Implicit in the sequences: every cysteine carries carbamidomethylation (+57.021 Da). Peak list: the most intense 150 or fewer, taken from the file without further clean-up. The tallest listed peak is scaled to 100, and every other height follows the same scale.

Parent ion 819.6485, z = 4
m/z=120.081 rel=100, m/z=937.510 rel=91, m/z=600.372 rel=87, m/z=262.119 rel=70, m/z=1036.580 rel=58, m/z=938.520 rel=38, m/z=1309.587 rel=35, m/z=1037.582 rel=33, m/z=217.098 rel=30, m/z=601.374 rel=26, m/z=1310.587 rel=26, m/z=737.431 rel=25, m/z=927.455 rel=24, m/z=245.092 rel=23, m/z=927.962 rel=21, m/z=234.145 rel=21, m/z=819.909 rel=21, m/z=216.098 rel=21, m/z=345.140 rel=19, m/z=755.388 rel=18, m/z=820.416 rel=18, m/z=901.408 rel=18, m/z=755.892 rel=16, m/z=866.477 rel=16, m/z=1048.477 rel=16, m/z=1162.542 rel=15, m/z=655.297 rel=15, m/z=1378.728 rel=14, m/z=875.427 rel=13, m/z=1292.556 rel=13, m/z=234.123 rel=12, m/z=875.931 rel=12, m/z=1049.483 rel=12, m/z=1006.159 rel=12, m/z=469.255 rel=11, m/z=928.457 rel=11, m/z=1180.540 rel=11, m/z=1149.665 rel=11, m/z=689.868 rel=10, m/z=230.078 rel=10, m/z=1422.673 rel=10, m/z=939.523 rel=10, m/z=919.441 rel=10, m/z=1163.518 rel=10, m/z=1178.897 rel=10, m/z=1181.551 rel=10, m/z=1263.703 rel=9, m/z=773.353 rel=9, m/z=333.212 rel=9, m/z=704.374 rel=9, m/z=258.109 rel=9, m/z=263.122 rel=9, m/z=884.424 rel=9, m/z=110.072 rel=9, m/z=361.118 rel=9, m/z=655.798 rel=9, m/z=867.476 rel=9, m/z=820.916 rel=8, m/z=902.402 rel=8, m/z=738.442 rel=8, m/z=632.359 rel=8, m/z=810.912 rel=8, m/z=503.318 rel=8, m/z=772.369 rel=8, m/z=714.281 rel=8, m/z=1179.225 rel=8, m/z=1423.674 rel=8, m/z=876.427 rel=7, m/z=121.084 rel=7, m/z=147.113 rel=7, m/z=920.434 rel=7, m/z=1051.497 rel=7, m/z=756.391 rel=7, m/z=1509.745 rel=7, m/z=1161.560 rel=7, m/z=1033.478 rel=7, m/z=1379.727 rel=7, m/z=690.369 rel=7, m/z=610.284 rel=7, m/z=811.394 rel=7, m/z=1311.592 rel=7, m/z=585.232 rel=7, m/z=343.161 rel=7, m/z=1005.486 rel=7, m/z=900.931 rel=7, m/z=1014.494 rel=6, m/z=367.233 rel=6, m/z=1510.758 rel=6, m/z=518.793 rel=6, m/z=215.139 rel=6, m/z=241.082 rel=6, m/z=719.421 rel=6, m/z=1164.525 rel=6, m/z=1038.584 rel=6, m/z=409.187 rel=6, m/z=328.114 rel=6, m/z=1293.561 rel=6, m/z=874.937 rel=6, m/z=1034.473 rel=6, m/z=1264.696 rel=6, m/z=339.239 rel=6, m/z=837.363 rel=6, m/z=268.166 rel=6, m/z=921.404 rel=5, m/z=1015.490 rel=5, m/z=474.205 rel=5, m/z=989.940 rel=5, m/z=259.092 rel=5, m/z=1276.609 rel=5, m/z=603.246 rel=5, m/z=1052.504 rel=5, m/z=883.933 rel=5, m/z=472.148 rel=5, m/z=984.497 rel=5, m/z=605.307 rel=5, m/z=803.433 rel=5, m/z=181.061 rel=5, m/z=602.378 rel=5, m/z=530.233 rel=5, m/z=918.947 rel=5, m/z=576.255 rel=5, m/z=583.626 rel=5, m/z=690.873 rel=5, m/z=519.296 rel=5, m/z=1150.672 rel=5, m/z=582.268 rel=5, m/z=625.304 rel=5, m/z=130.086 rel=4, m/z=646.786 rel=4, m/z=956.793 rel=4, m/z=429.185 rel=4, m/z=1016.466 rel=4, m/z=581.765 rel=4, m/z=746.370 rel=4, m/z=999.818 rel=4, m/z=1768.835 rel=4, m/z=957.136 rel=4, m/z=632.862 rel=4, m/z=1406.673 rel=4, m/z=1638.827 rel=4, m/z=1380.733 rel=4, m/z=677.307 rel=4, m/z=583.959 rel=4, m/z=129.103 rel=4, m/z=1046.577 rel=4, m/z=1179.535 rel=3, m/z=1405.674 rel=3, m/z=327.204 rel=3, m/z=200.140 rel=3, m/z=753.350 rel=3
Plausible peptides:
1. FNFGAYHTLEEISQEMDNLVAEHPGLVSK (confidence 99%)
Intensity explained: 77%; Organism: Homo sapiens; Measured neutral mass: 3274.565 Da; Residues whose order the peaks leave open: F1-N2, A5-H7, T8-L9, G25-L26
Peak annotations: 110.072: immonium H, 120.081: immonium F, 121.084: immonium F iso1, 129.103: y1-H2O, 130.086: y1-NH3, 147.113: y1, 215.139: y4-NH3++, 216.098: int SQ, 230.078: int DN, 234.123: a2, 234.145: y2, 241.082: int EE-H2O, 245.092: b2-NH3, 258.109: int QE, 259.092: int EE, 262.119: b2, 263.122: b2 iso1, 268.166: int PGL, 327.204: int NLV, 333.212: y3, 343.161: int DNL, 345.140: int SQE, 361.118: int MDN, 367.233: int PGLV, 409.187: b3, 429.185: int GAYH, 469.255: y9++, 474.205: int MDNL, 503.318: y5, 518.793: y10++, 519.296: y10++ iso1, 581.765: b10-H2O++, 582.268: b10-NH3++, 600.372: y6, 601.374: y6 iso1, 602.378: y6 iso2, 632.359: y12++, 632.862: y12++ iso1, 646.786: b11-NH3++, 655.297: b11++, 655.798: b11++ iso1, 689.868: y13++, 690.369: y13++ iso1, 690.873: y13++ iso2, 719.421: y7-H2O, 737.431: y7, 755.388: y14++, 755.892: y14++ iso1, 756.391: y14++ iso2, 810.912: y15-H2O++, 811.394: y15-NH3++, 837.363: b7, 866.477: y8, 867.476: y8 iso1, 874.937: y16-H2O++, 875.427: y16-NH3++, 875.931: y16-NH3++ iso1, 876.427: y16-NH3++ iso2, 883.933: y16++, 918.947: y17-NH3++, 919.441: y17-NH3++ iso1, 927.455: y17++, 927.962: y17++ iso1, 928.457: y17++ iso2, 937.510: y9, 938.520: y9 iso1, 939.523: y9 iso2, 1005.486: y27+++, 1033.478: b9-H2O, 1034.473: b9-H2O iso1, 1036.580: y10, 1037.582: y10 iso1, 1038.584: y10 iso2, 1051.497: b9, 1052.504: b9 iso1, 1149.665: y11, 1150.672: y11 iso1, 1162.542: b10-H2O, 1163.518: b10-NH3, 1164.525: b10-NH3 iso1, 1180.540: b10, 1181.551: b10 iso1, 1263.703: y12, 1264.696: y12 iso1, 1292.556: b11-NH3, 1293.561: b11-NH3 iso1, 1309.587: b11, 1310.587: b11 iso1, 1311.592: b11 iso2, 1378.728: y13, 1379.727: y13 iso1, 1380.733: y13 iso2, 1405.674: y25++, 1422.673: b12, 1423.674: b12 iso1, 1638.827: y15

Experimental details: Organism of origin: Homo sapiens. Note that fragmentation was by HCD.